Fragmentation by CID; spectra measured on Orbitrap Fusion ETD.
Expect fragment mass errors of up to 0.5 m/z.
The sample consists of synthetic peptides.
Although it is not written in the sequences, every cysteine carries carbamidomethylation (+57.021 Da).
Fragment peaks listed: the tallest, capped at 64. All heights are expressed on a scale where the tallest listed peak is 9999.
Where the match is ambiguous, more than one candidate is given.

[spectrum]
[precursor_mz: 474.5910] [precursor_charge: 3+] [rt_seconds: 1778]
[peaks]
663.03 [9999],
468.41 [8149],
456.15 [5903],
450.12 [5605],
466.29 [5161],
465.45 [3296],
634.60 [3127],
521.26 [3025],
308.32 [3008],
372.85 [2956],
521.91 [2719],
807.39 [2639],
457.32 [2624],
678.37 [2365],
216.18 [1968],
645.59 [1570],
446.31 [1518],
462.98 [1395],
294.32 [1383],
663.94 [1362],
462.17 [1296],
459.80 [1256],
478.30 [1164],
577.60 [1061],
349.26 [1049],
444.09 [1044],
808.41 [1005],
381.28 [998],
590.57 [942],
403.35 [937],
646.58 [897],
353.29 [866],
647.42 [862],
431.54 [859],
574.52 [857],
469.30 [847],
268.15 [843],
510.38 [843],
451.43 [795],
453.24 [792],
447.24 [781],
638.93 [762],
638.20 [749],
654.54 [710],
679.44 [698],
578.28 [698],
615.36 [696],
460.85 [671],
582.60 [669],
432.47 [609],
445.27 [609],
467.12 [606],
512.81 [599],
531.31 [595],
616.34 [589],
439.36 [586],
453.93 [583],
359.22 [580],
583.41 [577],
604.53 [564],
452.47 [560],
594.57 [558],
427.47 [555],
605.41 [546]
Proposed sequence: PGLLPHEFQQQK, 99%
Modified residues: none
Formula: C65H100N18O18
Calculated monoisotopic mass: 1420.7463 Da
Intensity explained: 37%
Backbone bonds with an ion: 10 of 11
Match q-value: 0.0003
Fragment matches:
268.15	b3
308.32	b6^2
353.29	a4
372.85	b7^2
381.28	b4
403.35	y3
446.31	b8^2
478.30	b5
510.38	b9^2
521.26	y8^2
531.31	y4
574.52	b10^2
615.36	b6
634.60	y10^2
663.03	y11^2
678.37	y5
679.44	y5 iso1
807.39	y6
808.41	y6 iso1